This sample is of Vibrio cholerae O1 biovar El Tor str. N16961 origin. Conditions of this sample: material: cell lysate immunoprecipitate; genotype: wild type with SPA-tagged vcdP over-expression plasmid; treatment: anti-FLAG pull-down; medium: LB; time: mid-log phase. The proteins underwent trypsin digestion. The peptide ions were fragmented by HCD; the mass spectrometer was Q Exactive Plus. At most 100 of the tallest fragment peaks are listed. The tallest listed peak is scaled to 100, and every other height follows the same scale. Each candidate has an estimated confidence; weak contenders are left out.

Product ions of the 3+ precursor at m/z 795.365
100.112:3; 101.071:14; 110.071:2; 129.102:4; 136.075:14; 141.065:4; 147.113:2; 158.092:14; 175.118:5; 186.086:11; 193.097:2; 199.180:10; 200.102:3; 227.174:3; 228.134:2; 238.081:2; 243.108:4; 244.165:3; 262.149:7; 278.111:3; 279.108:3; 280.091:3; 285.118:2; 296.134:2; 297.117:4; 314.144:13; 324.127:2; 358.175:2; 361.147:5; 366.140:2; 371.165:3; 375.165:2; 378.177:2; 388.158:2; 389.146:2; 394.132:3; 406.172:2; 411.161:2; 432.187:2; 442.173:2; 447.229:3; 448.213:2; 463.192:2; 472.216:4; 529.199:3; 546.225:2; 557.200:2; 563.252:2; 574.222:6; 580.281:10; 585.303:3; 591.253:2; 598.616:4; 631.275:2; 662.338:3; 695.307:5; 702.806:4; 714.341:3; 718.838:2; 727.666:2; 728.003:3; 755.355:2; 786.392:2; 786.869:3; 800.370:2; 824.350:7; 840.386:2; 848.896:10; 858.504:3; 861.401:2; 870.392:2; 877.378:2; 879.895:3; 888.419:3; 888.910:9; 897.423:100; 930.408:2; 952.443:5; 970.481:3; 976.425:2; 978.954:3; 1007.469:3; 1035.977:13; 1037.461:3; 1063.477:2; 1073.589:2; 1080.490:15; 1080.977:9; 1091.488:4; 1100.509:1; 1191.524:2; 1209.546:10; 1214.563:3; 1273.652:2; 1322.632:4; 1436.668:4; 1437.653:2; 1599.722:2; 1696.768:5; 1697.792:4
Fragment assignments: 897.423 -> y14++ | 158.092 -> a2 | 101.071 -> Q immonium | 136.075 -> Y immonium | 1035.977 -> y17++ | 314.144 -> b3 | 186.086 -> b2 | 1209.546 -> y9 | 580.281 -> y4 | 848.896 -> y13++ | 888.910 -> y14-NH3++ | 824.350 -> y6 | 574.222 -> b6-NH3 | 952.443 -> y7 | 175.118 -> y1 | 695.307 -> y5 | 297.117 -> b3-NH3 | 472.216 -> internal PPYN | 1091.488 -> y18-NH3++ | 1436.668 -> y11 | 243.108 -> internal NQ | 1322.632 -> y10 | 888.419 -> y14-H2O++ | 714.341 -> internal PPYNIE | 978.954 -> y15++ | 585.303 -> internal PPYNI | 200.102 -> internal AQ | 1007.469 -> y16++ | 278.111 -> internal YN | 371.165 -> b4 | 411.161 -> b5-NH3 | 1063.477 -> y8-NH3 | 358.175 -> internal YPP | 591.253 -> b6 | 563.252 -> y4-NH3 | 375.165 -> internal PYN | 296.134 -> b3-H2O | 718.838 -> y11++ | 1599.722 -> y12 | 800.370 -> y12++ | 1191.524 -> y9-H2O | 930.408 -> b9-H2O | 406.172 -> internal NQY | 840.386 -> y13-NH3++ | 228.134 -> internal NI
Leading candidate: NAQGGYPPYNIEQKEDNQYR
Match probability: 0.99
Other contenders: nothing close
Modified residues: none | Chemical formula: C103H150N30O36 | Matched intensity: 65% | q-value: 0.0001 | Source protein: 16 kDa heat shock protein A (VC_0018, Q9KVX0) | Protein positions: 30-49 | Order taken from the database: N1-A2, E12-Q13, N17-Y19